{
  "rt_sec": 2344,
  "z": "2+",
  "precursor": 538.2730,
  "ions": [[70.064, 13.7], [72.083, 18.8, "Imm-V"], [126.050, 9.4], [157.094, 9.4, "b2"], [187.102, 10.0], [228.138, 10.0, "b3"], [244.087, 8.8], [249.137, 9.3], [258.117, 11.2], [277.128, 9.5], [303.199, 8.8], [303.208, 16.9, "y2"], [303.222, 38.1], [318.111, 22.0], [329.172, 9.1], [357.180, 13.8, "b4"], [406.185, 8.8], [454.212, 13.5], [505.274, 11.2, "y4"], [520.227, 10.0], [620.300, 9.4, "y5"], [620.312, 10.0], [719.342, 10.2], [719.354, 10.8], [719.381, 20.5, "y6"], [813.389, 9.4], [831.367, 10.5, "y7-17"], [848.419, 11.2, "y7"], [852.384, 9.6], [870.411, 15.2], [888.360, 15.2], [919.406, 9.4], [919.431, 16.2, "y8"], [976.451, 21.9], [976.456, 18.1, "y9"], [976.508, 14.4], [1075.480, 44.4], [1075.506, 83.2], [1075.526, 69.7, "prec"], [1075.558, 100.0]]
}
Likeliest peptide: VGAEVDSDKR, near certain, 99%
PTMs: none
Molecular formula: C43H74N14O18
Monoisotopic mass: 1074.5306 Da
Mass error: +0.8 ppm
Bond coverage: 7 of 9
Protein's organism: Limosilactobacillus reuteri
Observed mass: 1074.531 Da
Order taken from the database: S7-D8, K9-R10

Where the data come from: Experimental condition: organism: Lactobacillus reuteri; strain: ATCC 23272; material: cell pellet; time: 60 h growth; medium: MRS broth, anaerobic. The peptides come from proteins digested with trypsin. The mass spectrometer was TripleTOF 5600.